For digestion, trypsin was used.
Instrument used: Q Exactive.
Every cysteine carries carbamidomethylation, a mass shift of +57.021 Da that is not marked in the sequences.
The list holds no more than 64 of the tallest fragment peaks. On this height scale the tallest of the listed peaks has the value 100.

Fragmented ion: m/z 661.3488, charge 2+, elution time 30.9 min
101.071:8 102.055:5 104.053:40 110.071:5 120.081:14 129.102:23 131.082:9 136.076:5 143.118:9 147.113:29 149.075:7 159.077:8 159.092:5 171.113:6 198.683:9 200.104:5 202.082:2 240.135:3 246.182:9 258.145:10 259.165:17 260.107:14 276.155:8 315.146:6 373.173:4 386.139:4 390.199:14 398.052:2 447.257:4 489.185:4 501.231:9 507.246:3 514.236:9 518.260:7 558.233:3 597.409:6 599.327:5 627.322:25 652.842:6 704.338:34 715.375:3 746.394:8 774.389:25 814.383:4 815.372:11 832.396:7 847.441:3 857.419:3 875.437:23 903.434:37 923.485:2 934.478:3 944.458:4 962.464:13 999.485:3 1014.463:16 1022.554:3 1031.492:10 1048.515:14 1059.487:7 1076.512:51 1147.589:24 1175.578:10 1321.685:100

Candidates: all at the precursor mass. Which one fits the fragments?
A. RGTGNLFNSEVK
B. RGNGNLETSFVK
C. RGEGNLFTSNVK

C, RGEGNLFTSNVK. Matching the b and y ions to the spectrum gives 6 for A, 4 for B and 10 for C.

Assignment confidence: very high, 99%
Assignments:
* 147.113 = y1 +K
* 246.182 = y2 +V
* 447.257 = y4 +SN
* 514.236 = b5
* 627.322 = b6 +L
* 774.389 = b7 +F
* 875.437 = b8 +T
* 962.464 = b9 +S
* 1076.512 = b10 +N
* 1175.578 = b11 +V
* 129.102 = y1-H2O
* 857.419 = b8-H2O
* 944.458 = b9-H2O
* 1059.487 = b10-NH3
* 599.327 = a6
* 746.394 = a7
* 847.441 = a8
* 934.478 = a9
* 1048.515 = a10
* 1147.589 = a11
* 1321.685 = precursor
* 102.055 = immonium E
* 120.081 = immonium F
Probable co-eluting peptide: SAMQAQWQNEK (2+, m/z 660.81): b2 159.077, y2 276.155, y3 390.199, y4 518.260, y5 704.338, y6 832.396, y7 903.434, y8 1031.492